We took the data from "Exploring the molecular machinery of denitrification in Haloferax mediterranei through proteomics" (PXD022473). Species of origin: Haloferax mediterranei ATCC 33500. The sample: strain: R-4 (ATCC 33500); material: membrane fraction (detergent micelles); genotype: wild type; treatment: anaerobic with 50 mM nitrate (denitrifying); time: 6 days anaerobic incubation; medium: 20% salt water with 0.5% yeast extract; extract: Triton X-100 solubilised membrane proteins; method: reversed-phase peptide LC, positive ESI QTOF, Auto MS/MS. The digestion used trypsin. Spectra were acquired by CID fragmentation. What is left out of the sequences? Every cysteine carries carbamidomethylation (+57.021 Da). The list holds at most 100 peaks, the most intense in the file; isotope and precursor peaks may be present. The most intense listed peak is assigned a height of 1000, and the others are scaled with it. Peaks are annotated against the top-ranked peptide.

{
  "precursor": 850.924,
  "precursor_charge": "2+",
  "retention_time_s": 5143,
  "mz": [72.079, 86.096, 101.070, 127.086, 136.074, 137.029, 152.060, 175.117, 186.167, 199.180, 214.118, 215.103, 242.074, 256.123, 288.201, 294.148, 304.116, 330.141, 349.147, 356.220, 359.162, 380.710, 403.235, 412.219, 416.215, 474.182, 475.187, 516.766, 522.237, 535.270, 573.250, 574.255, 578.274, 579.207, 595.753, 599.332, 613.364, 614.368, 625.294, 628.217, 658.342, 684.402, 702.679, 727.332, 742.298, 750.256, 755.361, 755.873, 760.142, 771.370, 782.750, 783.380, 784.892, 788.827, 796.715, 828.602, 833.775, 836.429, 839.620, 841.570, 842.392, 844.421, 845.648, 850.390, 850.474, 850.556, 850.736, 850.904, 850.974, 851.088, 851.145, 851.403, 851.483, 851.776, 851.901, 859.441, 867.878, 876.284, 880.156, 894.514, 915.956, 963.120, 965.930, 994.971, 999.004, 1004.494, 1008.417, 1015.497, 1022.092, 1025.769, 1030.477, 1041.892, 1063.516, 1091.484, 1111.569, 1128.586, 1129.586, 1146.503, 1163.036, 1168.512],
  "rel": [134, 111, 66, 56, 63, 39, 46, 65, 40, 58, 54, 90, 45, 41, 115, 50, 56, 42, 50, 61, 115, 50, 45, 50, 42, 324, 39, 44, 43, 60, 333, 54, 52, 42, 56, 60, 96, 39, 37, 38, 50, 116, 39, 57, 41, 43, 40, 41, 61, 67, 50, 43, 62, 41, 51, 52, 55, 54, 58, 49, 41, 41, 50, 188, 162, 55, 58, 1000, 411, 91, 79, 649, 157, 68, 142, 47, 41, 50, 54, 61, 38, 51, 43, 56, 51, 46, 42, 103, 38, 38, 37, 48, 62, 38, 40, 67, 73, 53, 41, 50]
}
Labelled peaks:
mz,ion
175.117,y1
288.201,y2
403.235,y3
613.364,y5
684.402,y6
1015.497,y9
1128.586,y10
474.182,b4
573.250,b5
1111.569,y10-NH3
242.074,b2-H2O
755.361,b7-H2O
842.392,precursor-NH3²⁺
72.079,imm V
86.096,imm L/I
475.187,b4+i
574.255,b5+i
614.368,y5+i
1129.586,y10+i
Candidate: [Carbamyl]-TDVDVLSEDAPLDLR (strong, 90%)
Chemical formula: C71H117N19O29
Backbone bonds with an ion: 8 of 14
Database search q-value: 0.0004
Source protein: NH(3)-dependent NAD(+) synthetase (nadE, I3R5Z8)
Protein positions: 2-16
Species: Haloferax mediterranei
Measured neutral mass: 1699.833 Da
Order not fixed by the main ion series: T1-D4, S7-D9, P11-L12